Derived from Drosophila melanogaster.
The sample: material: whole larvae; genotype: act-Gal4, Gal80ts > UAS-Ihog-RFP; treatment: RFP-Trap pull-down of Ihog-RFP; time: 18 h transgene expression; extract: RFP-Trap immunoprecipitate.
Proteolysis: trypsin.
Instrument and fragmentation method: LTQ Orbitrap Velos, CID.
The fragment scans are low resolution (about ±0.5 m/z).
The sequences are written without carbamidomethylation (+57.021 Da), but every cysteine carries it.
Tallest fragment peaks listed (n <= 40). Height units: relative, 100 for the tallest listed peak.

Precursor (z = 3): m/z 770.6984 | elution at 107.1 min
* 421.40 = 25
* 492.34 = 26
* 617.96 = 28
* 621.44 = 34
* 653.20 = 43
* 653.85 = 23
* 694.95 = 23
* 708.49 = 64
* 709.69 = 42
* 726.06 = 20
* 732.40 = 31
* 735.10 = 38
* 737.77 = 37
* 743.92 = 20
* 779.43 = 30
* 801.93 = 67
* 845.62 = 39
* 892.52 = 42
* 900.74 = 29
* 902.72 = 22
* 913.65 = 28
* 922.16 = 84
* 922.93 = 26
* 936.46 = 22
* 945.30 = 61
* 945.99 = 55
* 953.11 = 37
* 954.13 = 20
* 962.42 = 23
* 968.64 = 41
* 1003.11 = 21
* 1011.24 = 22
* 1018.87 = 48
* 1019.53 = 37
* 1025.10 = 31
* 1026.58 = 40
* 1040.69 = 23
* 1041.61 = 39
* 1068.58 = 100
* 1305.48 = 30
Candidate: LQCCPTSDGSGAAILASEAFVR 90%
Matched intensity: 44%
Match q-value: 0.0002
Order not fixed by the main ion series: L1-S7, G9-A12
Ions assigned:
m/z 421.40: y3
m/z 492.34: y4
m/z 617.96: b12(2+)
m/z 621.44: y5
m/z 653.20: b13(2+)
m/z 708.49: y6
m/z 732.40: y15(2+)
m/z 779.43: y7
m/z 801.93: b16(2+)
m/z 845.62: b17(2+)
m/z 892.52: y8
m/z 936.46: b19-18(2+)
m/z 962.42: b8
m/z 1018.87: b20(2+)
m/z 1068.58: b21(2+)
m/z 1305.48: b13